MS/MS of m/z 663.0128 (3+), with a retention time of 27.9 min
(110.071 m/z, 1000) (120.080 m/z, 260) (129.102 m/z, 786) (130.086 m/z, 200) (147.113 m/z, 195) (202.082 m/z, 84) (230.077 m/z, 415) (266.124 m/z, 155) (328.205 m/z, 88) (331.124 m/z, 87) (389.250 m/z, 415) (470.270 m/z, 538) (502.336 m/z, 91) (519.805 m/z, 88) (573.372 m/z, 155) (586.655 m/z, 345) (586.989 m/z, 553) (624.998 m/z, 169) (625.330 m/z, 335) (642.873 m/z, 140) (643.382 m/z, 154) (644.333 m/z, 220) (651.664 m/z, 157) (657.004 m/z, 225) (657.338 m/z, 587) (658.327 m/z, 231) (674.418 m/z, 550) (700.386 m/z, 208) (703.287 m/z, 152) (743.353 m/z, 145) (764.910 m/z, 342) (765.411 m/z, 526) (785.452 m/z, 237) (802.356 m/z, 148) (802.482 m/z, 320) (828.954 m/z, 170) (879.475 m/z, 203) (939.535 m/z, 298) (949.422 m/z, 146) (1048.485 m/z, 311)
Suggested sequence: NDTKEDVFVHQTAIKKN
P(correct): 99%
Could also be: none in contention
Modified residues: none | Theoretical neutral mass: 1986.0171 Da | Precursor error: -0.2 ppm | Residues whose order the peaks leave open: K15-N17
Ion assignments:
(110.071 m/z, 1000) [imm H] (120.080 m/z, 260) [imm F] (129.102 m/z, 786) [none] (130.086 m/z, 200) [none] (147.113 m/z, 195) [none] (202.082 m/z, 84) [a2] (230.077 m/z, 415) [b2] (266.124 m/z, 155) [internal HQ] (328.205 m/z, 88) [none] (331.124 m/z, 87) [b3] (389.250 m/z, 415) [y3] (470.270 m/z, 538) [y8^2+] (502.336 m/z, 91) [y4] (519.805 m/z, 88) [y9^2+] (573.372 m/z, 155) [y5] (586.655 m/z, 345) [y15^3+] (586.989 m/z, 553) [y15^3+ isotope] (624.998 m/z, 169) [y16^3+] (625.330 m/z, 335) [y16^3+ isotope] (642.873 m/z, 140) [y11^2+] (643.382 m/z, 154) [none] (644.333 m/z, 220) [none] (651.664 m/z, 157) [none] (657.004 m/z, 225) [parent-H2O^3+] (657.338 m/z, 587) [parent-NH3^3+] (658.327 m/z, 231) [none] (674.418 m/z, 550) [y6] (700.386 m/z, 208) [y12^2+] (703.287 m/z, 152) [b6] (743.353 m/z, 145) [b13^2+] (764.910 m/z, 342) [y13^2+] (765.411 m/z, 526) [y13^2+ isotope] (785.452 m/z, 237) [y7-NH3] (802.356 m/z, 148) [b7] (802.482 m/z, 320) [y7] (828.954 m/z, 170) [y14^2+] (879.475 m/z, 203) [y15^2+] (939.535 m/z, 298) [y8] (949.422 m/z, 146) [b8] (1048.485 m/z, 311) [b9]

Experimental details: Sample from Homo sapiens. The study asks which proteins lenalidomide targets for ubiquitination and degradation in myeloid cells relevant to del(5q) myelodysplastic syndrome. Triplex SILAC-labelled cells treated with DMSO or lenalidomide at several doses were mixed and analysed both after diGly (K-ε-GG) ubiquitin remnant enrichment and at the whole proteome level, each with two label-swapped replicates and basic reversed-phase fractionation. The sample: extract: diGly (K-epsilon-GG) ubiquitin remnant enrichment; method: triplex SILAC (light/medium/heavy), basic reversed-phase fractionation, Q Exactive; silac mix: light lenalidomide 1 uM, medium lenalidomide 0.1 uM, heavy DMSO; fraction: 2. Tandem mass spectra were obtained by HCD.